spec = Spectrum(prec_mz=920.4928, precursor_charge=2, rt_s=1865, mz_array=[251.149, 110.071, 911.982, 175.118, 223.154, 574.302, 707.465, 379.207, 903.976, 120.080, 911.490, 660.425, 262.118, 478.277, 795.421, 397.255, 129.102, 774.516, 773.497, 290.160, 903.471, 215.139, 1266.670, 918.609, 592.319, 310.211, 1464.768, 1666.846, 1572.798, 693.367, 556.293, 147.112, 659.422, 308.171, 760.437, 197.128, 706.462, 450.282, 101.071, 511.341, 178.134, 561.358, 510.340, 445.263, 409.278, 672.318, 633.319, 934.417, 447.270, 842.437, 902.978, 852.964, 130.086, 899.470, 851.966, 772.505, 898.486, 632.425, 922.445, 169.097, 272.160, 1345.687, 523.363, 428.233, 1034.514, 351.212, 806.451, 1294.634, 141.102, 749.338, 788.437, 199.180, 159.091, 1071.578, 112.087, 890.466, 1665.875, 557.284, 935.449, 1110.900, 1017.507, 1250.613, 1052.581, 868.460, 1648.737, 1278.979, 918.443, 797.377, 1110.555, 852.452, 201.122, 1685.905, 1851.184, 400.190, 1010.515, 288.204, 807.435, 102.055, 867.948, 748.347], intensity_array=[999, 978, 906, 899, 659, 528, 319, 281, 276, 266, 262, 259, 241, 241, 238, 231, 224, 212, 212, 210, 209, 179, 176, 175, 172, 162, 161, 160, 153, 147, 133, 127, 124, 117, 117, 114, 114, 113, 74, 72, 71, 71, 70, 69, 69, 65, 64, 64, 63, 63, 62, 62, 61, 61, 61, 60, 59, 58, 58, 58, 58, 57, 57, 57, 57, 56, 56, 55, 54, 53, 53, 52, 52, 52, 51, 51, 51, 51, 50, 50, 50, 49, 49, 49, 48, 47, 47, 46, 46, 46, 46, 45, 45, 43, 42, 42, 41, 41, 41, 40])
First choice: HLGAVNTIVFVDENRR
Assignment confidence: 99%
Elemental formula: C80H130N26O24
Calculated mass: 1838.9751 Da
Mass error: -2.2 ppm
Source protein: Pre-mRNA-processing factor 17 (CDC40, O60508)
Taxon: Homo sapiens
Neutral mass: 1838.971 Da
Order not shown by the fragments: V9-F10, V11-D12, N14-R15
Annotated peaks:
102.06 imm E
110.07 imm H
112.09 imm R-NH3
120.08 imm F
175.12 y1
197.13 internal-TI-H2O
215.14 internal-TI
223.15 a2
251.15 b2
290.16 b3-H2O
308.17 b3
351.21 a4
379.21 b4
400.19 internal-ENR
428.23 y3-NH3
445.26 y3
450.28 a5
478.28 b5
556.29 y4-H2O
557.28 y4-NH3
574.30 y4
592.32 b6
693.37 b7
788.44 b8-H2O
795.42 y14++
806.45 b8
851.97 y15++
911.49 precursor-H2O++
911.98 precursor-NH3++
918.44 y7-NH3
1017.51 y8-NH3
1052.58 b10
1266.67 b12
1345.69 y11-NH3
1572.80 y14-NH3
1665.88 b15
1685.91 y15-NH3

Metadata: The sample comes from Homo sapiens. Sample conditions: run type: fraction series; strain: HCCLM3; material: cells; health: hepatocellular carcinoma; method: Q Exactive, data-dependent LC-MS/MS. Which fragmentation method? HCD.